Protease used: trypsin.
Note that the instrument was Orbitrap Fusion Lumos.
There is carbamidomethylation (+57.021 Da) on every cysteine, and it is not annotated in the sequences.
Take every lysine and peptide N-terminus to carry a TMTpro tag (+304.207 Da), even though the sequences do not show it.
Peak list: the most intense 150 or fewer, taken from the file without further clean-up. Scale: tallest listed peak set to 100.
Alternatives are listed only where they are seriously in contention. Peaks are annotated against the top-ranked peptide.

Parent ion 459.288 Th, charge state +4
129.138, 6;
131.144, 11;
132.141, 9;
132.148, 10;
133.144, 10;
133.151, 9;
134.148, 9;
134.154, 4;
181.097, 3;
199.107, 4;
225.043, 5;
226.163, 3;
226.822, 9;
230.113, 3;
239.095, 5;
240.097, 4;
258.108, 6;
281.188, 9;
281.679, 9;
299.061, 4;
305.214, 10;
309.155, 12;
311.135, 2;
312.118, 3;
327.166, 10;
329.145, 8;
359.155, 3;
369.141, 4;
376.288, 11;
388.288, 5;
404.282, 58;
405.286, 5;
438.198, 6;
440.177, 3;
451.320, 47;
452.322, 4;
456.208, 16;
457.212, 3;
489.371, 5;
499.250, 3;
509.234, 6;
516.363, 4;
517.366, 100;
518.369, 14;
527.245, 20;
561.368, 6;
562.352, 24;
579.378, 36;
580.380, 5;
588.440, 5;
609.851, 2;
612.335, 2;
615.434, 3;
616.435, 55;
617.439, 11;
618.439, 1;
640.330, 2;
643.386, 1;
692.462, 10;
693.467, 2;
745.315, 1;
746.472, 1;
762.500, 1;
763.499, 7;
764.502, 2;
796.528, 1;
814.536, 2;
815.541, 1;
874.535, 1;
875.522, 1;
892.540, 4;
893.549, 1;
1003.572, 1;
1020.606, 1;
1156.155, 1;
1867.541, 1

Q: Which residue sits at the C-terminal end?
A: K (lysine).

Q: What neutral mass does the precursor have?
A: 1833.123 Da [(m/z − 1.00728) × 4].

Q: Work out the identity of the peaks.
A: y(1) +K = 451.320 | y(1)^2 = 226.163 | y(2) +Q = 579.378 | y(3) +I = 692.462 | y(4) +A = 763.499 | y(5) +E = 892.540 | y(6) +Q = 1020.606 | y(8)^2 +PT = 609.851 | b(1) +V = 404.282 | b(2) +L = 517.366 | b(3) +V = 616.435 | b(5) +PT = 814.536 | y(2)-H2O = 561.368 | y(2)-NH3 = 562.352 | y(2)-NH3^2 = 281.679 | y(4)-NH3 = 746.472 | y(5)-H2O = 874.535 | y(5)-NH3 = 875.522 | y(6)-NH3 = 1003.572 | b(5)-H2O = 796.528 | a(1) = 376.288 | a(2) = 489.371 | a(3) = 588.440 | int. PT-H2O = 181.097 | int. PT = 199.107 | int. TQ = 230.113 | int. QE-H2O = 240.097 | int. QE = 258.108 | int. PTQ-H2O = 309.155 | int. QEA-H2O = 311.135 | int. PTQ = 327.166 | int. QEA = 329.145 | int. TQE = 359.155 | int. PTQE = 456.208 | int. PTQEA = 527.245 | int. PTQEAI = 640.330 | tag ion = 305.214 | tag reporter = 129.138 | tag reporter = 131.144 | tag reporter = 132.141 | tag reporter = 132.148 | tag reporter = 133.144 | tag reporter = 133.151 | tag reporter = 134.148 | tag reporter = 134.154 | b(1) isotope = 405.286 | y(1) isotope = 452.322 | int. PTQE isotope = 457.212 | b(2) isotope = 518.369 | y(2) isotope = 580.380 | b(3) isotope = 617.439 | b(3) 2nd isotope = 618.439 | y(3) isotope = 693.467 | y(4) isotope = 764.502 | b(5) isotope = 815.541 | y(5) isotope = 893.549

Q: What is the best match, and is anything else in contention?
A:
1. VLVPTQEAIQK (almost certain)

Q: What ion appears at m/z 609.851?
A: The peak at m/z 609.851 is the ion y(8)^2, which here means the last 8 residues (PTQEAIQK), charge 2+.

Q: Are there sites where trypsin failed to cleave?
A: Count: 0.

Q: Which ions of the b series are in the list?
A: b1, b2, b3 and b5.